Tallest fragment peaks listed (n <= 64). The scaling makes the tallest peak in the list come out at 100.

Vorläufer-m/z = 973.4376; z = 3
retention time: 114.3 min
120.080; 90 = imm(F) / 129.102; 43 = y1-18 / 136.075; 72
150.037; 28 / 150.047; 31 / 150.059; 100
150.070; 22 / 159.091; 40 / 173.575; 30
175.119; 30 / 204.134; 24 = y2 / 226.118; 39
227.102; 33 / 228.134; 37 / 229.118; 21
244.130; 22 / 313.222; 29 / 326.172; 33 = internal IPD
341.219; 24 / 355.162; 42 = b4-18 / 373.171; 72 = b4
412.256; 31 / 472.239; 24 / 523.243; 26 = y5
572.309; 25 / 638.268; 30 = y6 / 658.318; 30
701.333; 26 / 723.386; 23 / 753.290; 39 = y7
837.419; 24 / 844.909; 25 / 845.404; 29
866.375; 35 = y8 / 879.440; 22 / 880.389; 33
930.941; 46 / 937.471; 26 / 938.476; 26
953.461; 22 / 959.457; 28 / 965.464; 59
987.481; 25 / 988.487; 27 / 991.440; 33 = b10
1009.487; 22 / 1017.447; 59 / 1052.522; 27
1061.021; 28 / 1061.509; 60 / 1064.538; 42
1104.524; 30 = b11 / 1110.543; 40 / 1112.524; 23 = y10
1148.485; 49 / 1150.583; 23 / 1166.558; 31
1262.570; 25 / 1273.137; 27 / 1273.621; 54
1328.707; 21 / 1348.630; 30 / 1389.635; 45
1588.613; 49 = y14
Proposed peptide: VADSSPFASELLIPDDC[Methylthio]FVLDN[Deamidated]GLC[Methylthio]GK (highly likely, 90%)
PTMs: methylthio (MMTS) blocking on C17, deamidation on N22 and methylthio (MMTS) blocking on C25 | Molecular formula: C126H196N28O43S4 | Monoisotopic mass: 2917.2894 Da | Bond coverage: 10 of 26 | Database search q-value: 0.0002 | From protein: Macrophage-capping protein (Capg, Q99LB4) | Species: Mus musculus | Neutral mass: 2917.291 Da

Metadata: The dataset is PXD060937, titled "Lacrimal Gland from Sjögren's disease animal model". Species sampled: Mus musculus. Conditions of this sample: material: lacrimal gland; strain: NOR/LtJ (NOD-derived); health: Sjögren's disease model (dry eye); time: 38 weeks of age; extract: urea lysate, S-Trap tryptic digest. For digestion, trypsin was used. Mass spectrometer Orbitrap Fusion ETD, fragmentation HCD.